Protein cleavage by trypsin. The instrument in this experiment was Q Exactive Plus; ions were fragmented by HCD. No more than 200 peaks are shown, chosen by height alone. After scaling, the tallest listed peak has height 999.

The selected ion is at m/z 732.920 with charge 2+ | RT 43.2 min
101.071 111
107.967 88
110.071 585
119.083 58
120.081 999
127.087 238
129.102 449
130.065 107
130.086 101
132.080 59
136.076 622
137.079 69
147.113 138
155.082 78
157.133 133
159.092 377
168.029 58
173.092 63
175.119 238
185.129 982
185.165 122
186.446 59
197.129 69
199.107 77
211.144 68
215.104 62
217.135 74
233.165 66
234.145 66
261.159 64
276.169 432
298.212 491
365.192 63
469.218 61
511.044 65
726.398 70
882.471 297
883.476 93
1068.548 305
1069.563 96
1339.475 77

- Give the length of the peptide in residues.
  It has 13 residues.

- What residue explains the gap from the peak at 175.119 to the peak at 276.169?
  The gap comes to 101.050. The residue that fits is threonine (T), residue mass 101.048.

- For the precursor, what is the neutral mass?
  M = (m/z − 1.00728) × 2 = 1463.825 Da.

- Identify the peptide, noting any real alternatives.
  1) LALVWGVHALETR, almost certain, 99%

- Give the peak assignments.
  185.129	b2+
110.071	imm. H
298.212	b3+
276.169	y2+
159.092	imm. W
1068.548	y9+
882.471	y8+
175.119	y1+
157.133	a2+
883.476	y8+ M+1
726.398	y6+
365.192	int(GVHA)

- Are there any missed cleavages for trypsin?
  There are none.

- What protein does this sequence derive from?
  Pyruvate kinase (pykA, A0A9W6GVA1, Methylocystis echinoides), residues 409 to 421; it is shared, with other genes numbering 1.

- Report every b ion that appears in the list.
  b2 and b3.

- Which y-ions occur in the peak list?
  y1, y2, y6, y8 and y9.